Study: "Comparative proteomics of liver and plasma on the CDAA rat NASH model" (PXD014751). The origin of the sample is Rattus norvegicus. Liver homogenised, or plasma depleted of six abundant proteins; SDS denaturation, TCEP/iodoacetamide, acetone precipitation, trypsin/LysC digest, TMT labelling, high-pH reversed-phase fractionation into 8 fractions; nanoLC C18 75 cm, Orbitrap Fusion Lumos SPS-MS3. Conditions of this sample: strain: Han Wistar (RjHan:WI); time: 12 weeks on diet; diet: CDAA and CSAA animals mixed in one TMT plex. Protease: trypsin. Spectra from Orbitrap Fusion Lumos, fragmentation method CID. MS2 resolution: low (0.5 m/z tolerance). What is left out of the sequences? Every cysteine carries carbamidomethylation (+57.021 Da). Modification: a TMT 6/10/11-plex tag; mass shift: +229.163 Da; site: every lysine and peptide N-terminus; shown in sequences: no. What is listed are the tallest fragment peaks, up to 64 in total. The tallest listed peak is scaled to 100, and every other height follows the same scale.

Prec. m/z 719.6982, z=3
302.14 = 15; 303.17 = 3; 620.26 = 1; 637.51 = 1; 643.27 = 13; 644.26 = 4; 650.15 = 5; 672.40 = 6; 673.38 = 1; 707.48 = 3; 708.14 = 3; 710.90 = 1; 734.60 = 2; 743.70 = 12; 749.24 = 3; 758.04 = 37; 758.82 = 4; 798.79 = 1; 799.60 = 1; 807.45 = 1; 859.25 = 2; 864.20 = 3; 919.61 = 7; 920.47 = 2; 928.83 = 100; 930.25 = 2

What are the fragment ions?
302.14 y2 +PW; 643.27 y5 +PDE; 743.70 y11(2+); 672.40 b5; 650.15 b9(2+); 707.48 b10(2+) +D; 758.04 b11(2+) +T; 864.20 b13(2+) +PD; 919.61 b14-H2O(2+); 928.83 y15(2+) or b14(2+); 644.26 y5 iso1; 673.38 b5 iso1

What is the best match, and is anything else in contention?
* AAATQPDGKDTPDEPW (99%)

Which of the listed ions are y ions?
y2, y5 and y11.

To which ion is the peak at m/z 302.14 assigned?
That peak, m/z 302.14, is y2: the last 2 residues (PW), charge 1+.